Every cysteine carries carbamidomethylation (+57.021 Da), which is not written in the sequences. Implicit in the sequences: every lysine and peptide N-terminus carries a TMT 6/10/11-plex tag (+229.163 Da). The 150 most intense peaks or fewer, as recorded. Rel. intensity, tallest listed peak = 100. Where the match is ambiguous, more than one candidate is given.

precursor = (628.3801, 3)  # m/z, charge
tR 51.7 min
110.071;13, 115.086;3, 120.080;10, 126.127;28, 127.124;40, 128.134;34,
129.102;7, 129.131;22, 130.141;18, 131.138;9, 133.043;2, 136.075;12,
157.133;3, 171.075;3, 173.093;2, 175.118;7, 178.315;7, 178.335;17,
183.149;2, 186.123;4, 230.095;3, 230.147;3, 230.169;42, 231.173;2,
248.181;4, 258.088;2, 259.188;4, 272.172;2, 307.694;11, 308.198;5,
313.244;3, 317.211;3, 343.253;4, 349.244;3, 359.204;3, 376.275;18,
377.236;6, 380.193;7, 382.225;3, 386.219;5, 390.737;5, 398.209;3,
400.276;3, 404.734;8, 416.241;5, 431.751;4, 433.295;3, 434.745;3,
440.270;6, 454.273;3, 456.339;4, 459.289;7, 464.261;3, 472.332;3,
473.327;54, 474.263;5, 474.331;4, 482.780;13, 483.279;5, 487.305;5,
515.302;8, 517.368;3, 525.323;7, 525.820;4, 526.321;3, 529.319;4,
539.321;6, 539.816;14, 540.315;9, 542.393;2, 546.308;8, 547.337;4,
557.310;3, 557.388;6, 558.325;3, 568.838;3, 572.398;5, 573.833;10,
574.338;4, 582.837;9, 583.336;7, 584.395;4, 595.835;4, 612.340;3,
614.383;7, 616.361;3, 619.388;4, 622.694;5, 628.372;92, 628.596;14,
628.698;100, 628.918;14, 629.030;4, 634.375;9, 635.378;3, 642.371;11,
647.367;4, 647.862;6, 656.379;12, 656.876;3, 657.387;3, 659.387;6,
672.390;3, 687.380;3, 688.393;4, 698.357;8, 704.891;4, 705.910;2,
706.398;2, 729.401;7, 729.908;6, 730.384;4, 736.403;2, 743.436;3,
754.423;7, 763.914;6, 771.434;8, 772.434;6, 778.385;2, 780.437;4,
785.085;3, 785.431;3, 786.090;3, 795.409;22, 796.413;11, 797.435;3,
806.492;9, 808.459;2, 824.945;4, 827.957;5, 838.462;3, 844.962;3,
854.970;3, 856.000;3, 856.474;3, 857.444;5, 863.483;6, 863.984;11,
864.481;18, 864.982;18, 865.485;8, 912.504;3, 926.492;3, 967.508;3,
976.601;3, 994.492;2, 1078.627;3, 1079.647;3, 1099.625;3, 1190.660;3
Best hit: LRN(deam)GHVGISFVPK
Certainty: very high, 99%
Competing matches: none close
Calculated mass: 1882.1194 Da | Explained intensity: 35% | Taxon: Homo sapiens | Observed mass: 1882.118 Da | Residues whose order the peaks leave open: R2-N3, G4-H5
Peaks accounted for: imm. H at 110.071, imm. F at 120.080, reporter ion at 126.127, reporter ion at 127.124, reporter ion at 128.134, reporter ion at 129.131, reporter ion at 130.141, reporter ion at 131.138, whole tag at 230.169, whole tag isotope at 231.173, b3++ at 307.694, b3++ isotope at 308.198, b1 at 343.253, y1 at 376.275, b5++ at 404.734, b6++ at 454.273, y2 at 473.327, b7-NH3++ at 474.263, y2 isotope at 474.331, b7++ at 482.780, b7++ isotope at 483.279, b8++ at 539.321, y3 at 572.398, b9-H2O++ at 573.833, b9-H2O++ isotope at 574.338, b9++ at 582.837, b9++ isotope at 583.336, b3 at 614.383, b10-H2O++ at 647.367, b10-NH3++ at 647.862, b11++ at 705.910, y5 at 806.492, b5 at 808.459, y7 at 976.601

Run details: The sample originates from Homo sapiens. The sample: material: cultured cells. Digestion: trypsin. MS/MS on Orbitrap Fusion Lumos, fragmentation by HCD.